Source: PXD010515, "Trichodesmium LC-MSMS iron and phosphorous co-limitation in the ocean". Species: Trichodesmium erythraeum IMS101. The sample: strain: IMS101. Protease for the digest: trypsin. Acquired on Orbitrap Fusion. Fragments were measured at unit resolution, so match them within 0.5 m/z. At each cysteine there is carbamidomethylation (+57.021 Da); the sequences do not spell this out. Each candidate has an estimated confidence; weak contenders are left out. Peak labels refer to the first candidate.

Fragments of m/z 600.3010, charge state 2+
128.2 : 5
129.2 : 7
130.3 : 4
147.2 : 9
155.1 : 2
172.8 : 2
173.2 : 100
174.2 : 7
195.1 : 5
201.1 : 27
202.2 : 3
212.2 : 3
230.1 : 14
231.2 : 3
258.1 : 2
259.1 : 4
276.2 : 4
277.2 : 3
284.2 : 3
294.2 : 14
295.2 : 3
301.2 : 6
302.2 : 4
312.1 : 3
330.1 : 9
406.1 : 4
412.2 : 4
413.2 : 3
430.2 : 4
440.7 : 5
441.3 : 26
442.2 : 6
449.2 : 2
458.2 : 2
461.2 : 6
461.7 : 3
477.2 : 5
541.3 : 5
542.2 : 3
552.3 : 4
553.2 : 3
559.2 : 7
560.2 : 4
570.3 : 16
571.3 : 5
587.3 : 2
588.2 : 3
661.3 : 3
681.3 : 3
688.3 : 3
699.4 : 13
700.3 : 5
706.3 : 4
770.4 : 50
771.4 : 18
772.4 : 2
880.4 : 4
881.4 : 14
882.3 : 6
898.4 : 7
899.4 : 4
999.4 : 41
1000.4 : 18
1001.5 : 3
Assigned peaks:
147.2 → y(1)
294.2 → y(2)
441.3 → y(3)
570.3 → y(4)
699.4 → y(5)
770.4 → y(6)
898.4 → y(7)
999.4 → y(8)
201.1 → b(2)
302.2 → b(3)
430.2 → b(4)
129.2 → y(1)-H2O
276.2 → y(2)-H2O
552.3 → y(4)-H2O
681.3 → y(5)-H2O
880.4 → y(7)-H2O
881.4 → y(7)-NH3
284.2 → b(3)-H2O
412.2 → b(4)-H2O
173.2 → a(2)
442.2 → y(3) 13C
571.3 → y(4) 13C
700.3 → y(5) 13C
771.4 → y(6) 13C
882.3 → y(7)-NH3 13C
899.4 → y(7) 13C
1000.4 → y(8) 13C
Potential peptides:
* TVTQAEEFFK [99%]
Explained intensity: 73%; Backbone bonds with an ion: 8 of 9; Protein: Adenylate kinase (adk, Q110C6); Location: 90-99; Organism: Trichodesmium erythraeum; Precursor neutral mass: 1198.587 Da